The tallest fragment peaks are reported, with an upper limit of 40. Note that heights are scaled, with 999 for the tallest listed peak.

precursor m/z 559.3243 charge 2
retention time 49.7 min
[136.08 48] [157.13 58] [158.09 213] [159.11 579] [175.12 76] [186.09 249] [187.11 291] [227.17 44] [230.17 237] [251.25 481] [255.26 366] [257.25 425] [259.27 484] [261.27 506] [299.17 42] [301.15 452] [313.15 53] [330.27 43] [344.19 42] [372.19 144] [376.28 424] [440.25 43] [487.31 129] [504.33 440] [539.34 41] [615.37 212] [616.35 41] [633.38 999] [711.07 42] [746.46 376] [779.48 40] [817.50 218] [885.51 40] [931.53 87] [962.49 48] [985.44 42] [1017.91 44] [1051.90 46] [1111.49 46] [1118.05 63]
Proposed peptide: SVNAIEQK(tmt)
Confidence: 0.99
Chemical formula: C45[13C]4H85N12[15N]O16
Mass error: -0.1 ppm
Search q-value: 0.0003
Residues the ladder does not order: S1-V2
What each peak is: 633.38 y3+; 159.11 a2+; 301.15 b3+; 504.33 y2+; 376.28 y1+; 746.46 y4+; 187.11 b2+; 186.09 internal NA; 230.17 tag ion; 817.50 y5+; 158.09 internal NA-CO; 615.37 y3-H2O+; 372.19 b4+; 487.31 y2-NH3+; 931.53 y6+; 344.19 a4+; 299.17 internal NAI; 616.35 y3-NH3+

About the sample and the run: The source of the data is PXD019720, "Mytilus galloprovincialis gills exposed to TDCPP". The material is from Mytilus galloprovincialis. Experimental condition: run type: fraction series; material: gills; mixed conditions: control, solvent control (acetone) and TDCPP 10 µg/L at 7 and 28 days; extract: high pH reversed-phase peptide fraction; fraction: fraction 1. Cleaved with trypsin. Recorded on LTQ Orbitrap Elite.